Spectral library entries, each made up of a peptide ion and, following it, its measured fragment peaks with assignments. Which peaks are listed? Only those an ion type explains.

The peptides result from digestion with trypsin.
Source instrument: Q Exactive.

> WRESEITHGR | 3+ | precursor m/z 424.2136
(102.056 18) = imm. E
(112.087 6) = imm. R-NH3
(175.119 37) = y1
(232.140 36) = y2
(326.158 6) = b2-NH3
(352.172 6) = y3-NH3
(369.199 99) = y3
(452.233 9) = y4-H2O
(470.247 87) = y4
(559.262 10) = b4
(583.331 10) = y5
(660.310 27) = a5
(671.278 7) = b5-NH3
(688.304 100) = b5
(773.393 6) = a6
(801.388 15) = b6
(1270.628 25) = p
How sure: firm, 99%

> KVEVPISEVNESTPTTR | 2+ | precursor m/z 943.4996
(158.092 1) = y1-NH3
(175.119 9) = y1
(200.175 2) = a2
(201.124 1) = internal IS
(211.144 2) = b2-NH3
(228.170 2) = b2
(229.118 3) = internal VE
(328.187 2) = internal VEV
(330.165 4) = internal ISE
(339.202 3) = b3-H2O
(357.213 4) = b3
(427.219 1) = internal PISE
(428.287 9) = a4
(438.270 2) = b4-H2O
(456.282 10) = b4
(457.240 1) = y4-NH3
(474.267 4) = y4
(526.288 1) = internal PISEV
(575.317 1) = y5
(662.347 4) = y6
(791.389 2) = y7
(905.432 5) = y8
(1004.502 5) = y9
(1133.542 4) = y10
(1220.575 12) = y11
(1333.660 5) = y12
(1430.713 100) = y13
(1529.783 7) = y14
(1658.824 10) = y15
(1757.894 3) = y16
How sure: firm, 99%

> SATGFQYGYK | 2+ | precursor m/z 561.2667
(84.081 31) = imm. K-NH3
(120.081 50) = imm. F
(129.102 54) = y1-H2O
(131.081 100) = a2
(136.075 23) = imm. Y
(147.112 32) = y1
(159.076 54) = b2
(260.126 8) = b3
(276.134 11) = internal FQ
(299.136 8) = b4-H2O
(310.176 11) = y2
(333.155 5) = internal GFQ
(367.197 27) = y3
(530.261 44) = y4
(641.294 15) = y5-NH3
(658.320 21) = y5
(805.387 23) = y6
(862.409 40) = y7
(963.457 26) = y8
(1016.484 10) = y9-H2O
How sure: firm, 99%

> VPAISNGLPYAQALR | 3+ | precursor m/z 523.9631
(136.075 6) = imm. Y
(158.092 3) = y1-NH3
(169.097 13) = internal PA
(233.128 20) = internal PY-CO
(259.104 4) = internal SNG
(261.123 8) = internal PY
(268.165 6) = b3
(282.181 10) = internal PAI
(288.204 3) = y2
(332.160 3) = internal PYA
(359.240 8) = y3
(369.214 4) = internal PAIS
(381.250 5) = b4
(450.270 3) = b5-H2O
(487.298 10) = y4
(540.278 7) = internal PAISNG
(558.336 41) = y5
(582.322 2) = b6
(611.350 6) = a7
(621.334 5) = b7-H2O
(639.346 26) = b7
(721.398 38) = y6
(724.435 4) = a8
(752.430 8) = b8
(801.425 4) = y7-NH3
(818.452 100) = y7
How sure: firm, 99%